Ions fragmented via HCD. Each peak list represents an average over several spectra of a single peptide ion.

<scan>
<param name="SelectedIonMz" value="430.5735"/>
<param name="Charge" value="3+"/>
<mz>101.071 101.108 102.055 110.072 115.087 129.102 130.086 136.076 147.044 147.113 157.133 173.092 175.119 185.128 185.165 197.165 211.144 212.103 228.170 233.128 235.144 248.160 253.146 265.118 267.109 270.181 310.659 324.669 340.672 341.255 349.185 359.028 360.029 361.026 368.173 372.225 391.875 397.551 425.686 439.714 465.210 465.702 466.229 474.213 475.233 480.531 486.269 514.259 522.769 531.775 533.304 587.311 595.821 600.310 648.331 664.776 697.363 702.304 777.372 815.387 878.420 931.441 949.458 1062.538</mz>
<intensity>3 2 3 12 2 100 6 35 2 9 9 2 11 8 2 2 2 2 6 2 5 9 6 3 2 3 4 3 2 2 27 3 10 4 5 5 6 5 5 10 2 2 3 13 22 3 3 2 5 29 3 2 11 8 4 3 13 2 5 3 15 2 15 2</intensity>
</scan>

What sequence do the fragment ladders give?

Neutral mass 1288.699 Da (precursor m/z 430.5735, 3+).

Starting from water plus a proton (19.018), the y series reads from the C-terminus:
y1 147.113: +128.095 = K
y2 248.160: +101.047 = T
y4 533.304: +285.144 = possibly E + R, or V + W
y5 648.331: +115.027 = D
y6 777.372: +129.041 = E
y7 878.420: +101.048 = T
y8 949.458: +71.038 = A
y9 1062.538: +113.080 = L/I
Mass difference, last y ion to MH+: 227.17 = possibly K + V

Take a proton (1.007) as the start and read the b series from the N-terminus:
b2 228.170: +227.163 = possibly K + V
b3 341.255: +113.085 = L/I

These singly charged ions give only part of the sequence: {227.163}LATED{285.144}TK. Read L as L or I.

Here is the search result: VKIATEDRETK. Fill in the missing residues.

The gap of 227.163 is VK, calculated 227.163.
The gap of 285.144 is RE, calculated 285.144.
Its calculated mass is 1288.699 Da, and the precursor gives 1288.699.

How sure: very high
Peaks accounted for:
101.108,immonium K
102.055,immonium E
129.102,y1-H2O
130.086,y1-NH3
147.113,y1
211.144,b2-NH3
228.170,b2
248.160,y2
324.669,y5++
341.255,b3
397.551,y10+++
439.714,y7++
466.229,y8-H2O++
475.233,y8++
522.769,y9-H2O++
531.775,y9++
533.304,y4
587.311,y10-NH3++
595.821,y10++
648.331,y5
777.372,y6
878.420,y7
931.441,y8-H2O
949.458,y8
1062.538,y9